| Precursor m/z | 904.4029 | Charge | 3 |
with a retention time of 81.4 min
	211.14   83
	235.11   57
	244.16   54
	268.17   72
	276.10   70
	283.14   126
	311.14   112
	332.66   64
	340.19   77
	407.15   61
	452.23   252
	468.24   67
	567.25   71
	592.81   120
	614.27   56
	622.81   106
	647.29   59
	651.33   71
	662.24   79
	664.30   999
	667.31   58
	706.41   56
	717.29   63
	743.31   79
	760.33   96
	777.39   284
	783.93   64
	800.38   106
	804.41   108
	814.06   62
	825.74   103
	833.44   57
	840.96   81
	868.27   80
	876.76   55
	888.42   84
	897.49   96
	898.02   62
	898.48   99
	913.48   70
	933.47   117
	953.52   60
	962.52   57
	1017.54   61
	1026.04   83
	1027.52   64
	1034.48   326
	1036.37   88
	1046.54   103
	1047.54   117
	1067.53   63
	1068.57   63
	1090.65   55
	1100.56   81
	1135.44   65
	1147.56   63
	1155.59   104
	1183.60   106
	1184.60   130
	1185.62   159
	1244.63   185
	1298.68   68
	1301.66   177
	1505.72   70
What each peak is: 452.23 is y3 +YNR, 567.25 is y4 +D, 664.30 is y5 +P, 332.66 is y5²⁺, 777.39 is y6 +L, 1034.48 is y8 +EQ, 1147.56 is y9 +I, 1244.63 is y10 +P, 622.81 is y10²⁺, 1301.66 is y11 +G, 651.33 is y11²⁺, 1505.72 is y13 +GF, 311.14 is b2 +YF, 717.29 is b5 +YDQ, 868.27 is b6 +C[+47.9847], 1036.37 is b8 +PA, 1135.44 is b9 +V, 647.29 is y5-NH3, 888.42 is y7-NH3, 913.48 is y17-H2O²⁺, 283.14 is a2, 211.14 is int(PI), 268.17 is int(PAV), 340.19 is int(PIE), 407.15 is int(YDQ), 468.24 is int(PIEQ)
Proposed peptide: YFYDQC[+47.9847]PAVAGFGPIEQLPDYNR - fairly high, 90%
Mods: trioxidation on C6
Mass error: -5.2 ppm
Bonds covered: 14 of 22
Protein match: Cytochrome b-c1 complex subunit 1, mitochondrial (UQCRC1, P31800)
Residues: 448-470
Observed mass: 2710.187 Da
Residues the ladder does not order: Y1-F2, Y3-Q5, P7-A8, G11-F12, E16-Q17, Y21-R23

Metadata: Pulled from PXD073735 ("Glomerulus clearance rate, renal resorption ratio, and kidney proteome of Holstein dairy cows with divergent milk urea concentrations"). Sample species: Bos taurus. The protease here was trypsin. Data acquired on Q Exactive HF.